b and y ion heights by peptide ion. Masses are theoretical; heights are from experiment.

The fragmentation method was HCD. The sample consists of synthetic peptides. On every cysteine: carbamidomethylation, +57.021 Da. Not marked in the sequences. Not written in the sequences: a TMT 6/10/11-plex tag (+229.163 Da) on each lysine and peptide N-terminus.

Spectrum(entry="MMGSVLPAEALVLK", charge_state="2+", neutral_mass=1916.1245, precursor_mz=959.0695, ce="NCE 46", peakList={361.211: (0.520, "b_1"), 376.276: (0.320, "y_1"), 489.360: (0.250, "y_2"), 492.251: (0.230, "b_2"), 549.273: (0.380, "b_3"), 588.428: (0.110, "y_3"), 636.305: (1.000, "b_4"), 701.512: (0.040, "y_4"), 735.373: (0.530, "b_5"), 772.549: (0.030, "y_5"), 848.457: (0.350, "b_6"), 972.629: (0.010, "y_7"), 1016.547: (0.020, "b_8"), 1069.682: (0.020, "y_8"), 1145.590: (0.030, "b_9"), 1216.627: (0.020, "b_10")})

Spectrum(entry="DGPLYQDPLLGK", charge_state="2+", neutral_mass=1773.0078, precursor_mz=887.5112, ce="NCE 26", peakList={345.197: (0.300, "b_1"), 376.276: (0.070, "y_1"), 402.219: (0.070, "b_2"), 433.297: (0.220, "y_2"), 499.271: (0.010, "b_3"), 546.381: (0.080, "y_3"), 612.355: (0.100, "b_4"), 659.465: (0.010, "y_4"), 686.906: (0.010, "y_10++"), 715.416: (0.020, "y_11++"), 756.518: (1.000, "y_5"), 775.419: (0.110, "b_5"), 871.545: (0.100, "y_6"), 903.477: (0.090, "b_6"), 999.604: (0.070, "y_7"), 1018.504: (0.710, "b_7"), 1162.667: (0.040, "y_8"), 1228.641: (0.030, "b_9"), 1341.725: (0.060, "b_10"), 1372.804: (0.020, "y_10"), 1398.747: (0.010, "b_11"), 1429.825: (0.080, "y_11")})

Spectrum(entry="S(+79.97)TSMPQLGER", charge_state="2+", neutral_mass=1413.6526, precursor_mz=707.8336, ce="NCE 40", peakList={175.119: (1.000, "y_1"), 304.162: (0.070, "y_2"), 361.183: (0.170, "y_3"), 397.169: (0.180, "b_1"), 474.267: (0.140, "y_4"), 602.326: (0.060, "y_5"), 699.378: (0.560, "y_6"), 716.289: (0.110, "b_4"), 830.419: (0.130, "y_7"), 917.451: (0.130, "y_8"), 1018.499: (0.160, "y_9")})

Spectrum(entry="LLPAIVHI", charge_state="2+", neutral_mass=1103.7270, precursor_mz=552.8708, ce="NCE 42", peakList={269.161: (0.770, "y_2"), 343.254: (0.660, "b_1"), 368.229: (0.040, "y_3"), 456.338: (1.000, "b_2"), 553.391: (0.080, "b_3"), 624.428: (0.960, "b_4"), 737.512: (0.490, "b_5"), 836.581: (0.110, "b_6")})

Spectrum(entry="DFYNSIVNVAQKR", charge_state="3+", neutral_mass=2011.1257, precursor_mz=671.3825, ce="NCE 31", peakList={175.119: (0.857, "y_1"), 266.692: (0.071, "y_2++"), 330.721: (0.071, "y_3++"), 345.197: (0.875, "b_1"), 366.240: (0.179, "y_4++"), 415.774: (0.232, "y_5++"), 472.796: (0.250, "y_6++"), 492.266: (0.393, "b_2"), 522.330: (0.322, "y_7++"), 532.377: (0.071, "y_2"), 578.872: (0.125, "y_8++"), 622.388: (0.250, "y_9++"), 655.329: (0.303, "b_3"), 679.409: (0.303, "y_10++"), 731.473: (0.393, "y_4"), 760.941: (0.482, "y_11++"), 769.372: (0.357, "b_4"), 830.541: (0.143, "y_5"), 834.475: (1.000, "y_12++"), 856.404: (0.857, "b_5"), 919.514: (0.821, "b_12++"), 944.584: (0.393, "y_6"), 969.488: (0.554, "b_6"), 1043.652: (0.322, "y_7"), 1068.556: (0.232, "b_7"), 1156.736: (0.054, "y_8"), 1182.599: (0.232, "b_8"), 1243.768: (0.036, "y_9"), 1281.668: (0.054, "b_9"), 1352.705: (0.018, "b_10"), 1357.811: (0.036, "y_10"), 1480.763: (0.018, "b_11")})

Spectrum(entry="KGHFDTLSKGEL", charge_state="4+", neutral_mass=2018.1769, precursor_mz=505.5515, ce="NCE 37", peakList={132.102: (0.160, "y_1"), 261.174: (0.060, "b_3+++"), 294.218: (0.020, "b_1++"), 310.197: (0.030, "b_4+++"), 322.728: (0.060, "b_2++"), 348.539: (0.930, "b_5+++"), 382.222: (0.250, "b_6+++"), 391.258: (0.810, "b_3++"), 419.917: (0.020, "b_7+++"), 448.927: (0.020, "b_8+++"), 464.792: (0.130, "b_4++"), 522.306: (1.000, "b_5++"), 568.013: (0.140, "b_9+++"), 572.829: (0.420, "b_6++"), 587.021: (0.140, "b_10+++"), 629.371: (0.060, "b_7++"), 630.035: (0.100, "b_11+++"), 672.887: (0.030, "b_8++"), 675.424: (0.090, "y_4"), 762.456: (0.240, "y_5"), 875.540: (0.020, "y_6"), 976.588: (0.010, "y_7")})

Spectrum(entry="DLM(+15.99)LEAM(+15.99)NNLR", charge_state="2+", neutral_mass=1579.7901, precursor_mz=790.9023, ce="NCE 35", peakList={175.119: (0.620, "y_1"), 288.203: (0.100, "y_2"), 345.197: (1.000, "b_1"), 402.246: (0.060, "y_3"), 458.281: (0.430, "b_2"), 516.289: (0.150, "y_4"), 605.317: (0.140, "b_3"), 718.401: (0.310, "b_4"), 734.361: (0.080, "y_6"), 847.443: (0.110, "b_5"), 863.404: (0.020, "y_7"), 918.480: (0.080, "b_6"), 976.488: (0.030, "y_8"), 1236.608: (0.040, "y_10")})

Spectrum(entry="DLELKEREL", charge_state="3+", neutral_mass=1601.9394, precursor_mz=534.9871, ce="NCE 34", peakList={132.102: (0.090, "y_1"), 345.197: (0.470, "b_1"), 417.246: (0.300, "y_3"), 452.277: (0.130, "y_5++"), 458.281: (0.200, "b_2"), 508.819: (0.550, "y_6++"), 529.337: (1.000, "b_5++"), 546.288: (0.040, "y_4"), 573.340: (0.210, "y_7++"), 587.324: (0.530, "b_3"), 593.858: (0.670, "b_6++"), 629.882: (0.820, "y_8++"), 700.408: (0.060, "b_4")})

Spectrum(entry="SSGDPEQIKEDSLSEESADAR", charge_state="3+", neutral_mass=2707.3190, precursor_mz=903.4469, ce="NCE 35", peakList={175.119: (0.170, "y_1"), 246.156: (0.990, "y_2"), 317.202: (0.080, "b_1"), 361.183: (0.020, "y_3"), 404.234: (0.050, "b_2"), 461.256: (0.040, "b_3"), 519.252: (0.100, "y_5"), 576.283: (1.000, "b_4"), 648.295: (0.070, "y_6"), 673.335: (0.020, "b_5"), 700.893: (0.080, "b_9++"), 765.414: (0.040, "b_10++"), 777.337: (0.020, "y_7"), 802.378: (0.080, "b_6"), 822.928: (0.160, "b_11++"), 833.410: (0.040, "y_13++"), 864.369: (0.060, "y_8"), 866.444: (0.030, "b_12++"), 889.952: (0.030, "y_14++"), 922.986: (0.030, "b_13++"), 930.437: (0.090, "b_7"), 953.981: (0.030, "y_15++"), 966.502: (0.020, "b_14++"), 977.453: (0.030, "y_9"), 1018.503: (0.010, "y_16++"), 1031.023: (0.040, "b_15++"), 1043.521: (0.050, "b_8"), 1064.485: (0.260, "y_10"), 1067.029: (0.270, "y_17++"), 1095.544: (0.030, "b_16++"), 1179.512: (0.050, "y_11"), 1196.569: (0.020, "y_20++"), 1232.092: (0.110, "b_19++"), 1267.611: (0.020, "b_20++"), 1308.555: (0.060, "y_12"), 1665.813: (0.020, "y_13"), 1778.897: (0.010, "y_14")})